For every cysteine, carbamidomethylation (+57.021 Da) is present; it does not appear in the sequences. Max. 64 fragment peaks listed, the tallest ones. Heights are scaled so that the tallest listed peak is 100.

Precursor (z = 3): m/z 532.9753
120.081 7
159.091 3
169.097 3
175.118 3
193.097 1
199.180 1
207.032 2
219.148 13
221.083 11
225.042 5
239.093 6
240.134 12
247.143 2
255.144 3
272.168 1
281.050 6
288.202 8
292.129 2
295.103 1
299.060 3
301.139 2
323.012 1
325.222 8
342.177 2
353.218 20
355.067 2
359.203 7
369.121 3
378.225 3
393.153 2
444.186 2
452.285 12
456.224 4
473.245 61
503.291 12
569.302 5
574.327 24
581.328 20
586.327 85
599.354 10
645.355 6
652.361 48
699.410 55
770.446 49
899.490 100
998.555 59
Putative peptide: FVPAALVEAILNSPR [0.99]
Mods: none; Molecular formula: C74H121N19O20; Theoretical neutral mass: 1595.9035 Da; Matched intensity: 77%; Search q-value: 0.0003; Stretches of unproven order: F1-V2, P3-L6
Fragment matches:
  899.490 y8
  586.327 y5
  473.245 y4
  998.555 y9
  699.410 y6
  770.446 y7
  581.328 internal PAALVE
  353.218 internal PAAL
  219.148 a2
  240.134 internal PAA
  452.285 internal PAALV
  599.354 b6
  359.203 y3
  120.081 immonium F
  569.302 y5-NH3
  456.224 y4-NH3
  169.097 internal PA
  255.144 y2-NH3
  175.118 y1
  247.143 b2
  342.177 y3-NH3
  272.168 y2

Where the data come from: The proteins were cleaved with trypsin. MS/MS acquired on Q Exactive.